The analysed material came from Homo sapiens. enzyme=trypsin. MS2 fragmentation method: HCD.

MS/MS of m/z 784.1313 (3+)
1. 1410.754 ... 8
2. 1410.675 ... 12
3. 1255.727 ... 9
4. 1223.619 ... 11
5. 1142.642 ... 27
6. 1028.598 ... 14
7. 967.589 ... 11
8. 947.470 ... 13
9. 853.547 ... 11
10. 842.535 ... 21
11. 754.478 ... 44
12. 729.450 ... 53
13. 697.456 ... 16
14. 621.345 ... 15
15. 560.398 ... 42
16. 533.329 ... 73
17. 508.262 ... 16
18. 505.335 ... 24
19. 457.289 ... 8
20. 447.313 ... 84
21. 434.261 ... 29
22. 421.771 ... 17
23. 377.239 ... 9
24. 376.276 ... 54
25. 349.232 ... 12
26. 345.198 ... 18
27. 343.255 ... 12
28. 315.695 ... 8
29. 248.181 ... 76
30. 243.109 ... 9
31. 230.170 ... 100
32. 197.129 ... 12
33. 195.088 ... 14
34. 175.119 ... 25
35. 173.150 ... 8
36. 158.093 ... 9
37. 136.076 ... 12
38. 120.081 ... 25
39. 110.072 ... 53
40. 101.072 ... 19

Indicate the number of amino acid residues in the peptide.
It contains 19 residues.

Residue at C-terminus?
It is lysine (K).

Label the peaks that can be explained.
101.07: Imm-Q
110.07: Imm-H
120.08: Imm-F
195.09: int GH
197.13: int VP
230.17: intact tag
243.11: int QN
349.23: y4²⁺
376.28: y1
377.24: b1
434.26: b2
447.31: y2
505.34: a3
533.33: b3
560.40: y3
697.46: y4
729.45: b5
754.48: y5
842.54: b6
853.55: y6
967.59: y7
1028.60: b8
1142.64: b10
1255.73: b11

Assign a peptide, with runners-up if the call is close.
[+229.1629]-FGVPVIADGGIQNVGHIAK[+229.1629]
Match confidence: very strong
Alternatives: none

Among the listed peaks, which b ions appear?
b1, b2, b3, b5, b6, b8, b10 and b11.

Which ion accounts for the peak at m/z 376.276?
The ion observed at m/z 376.276 is y1. It represents the last residue (K), charge 1+.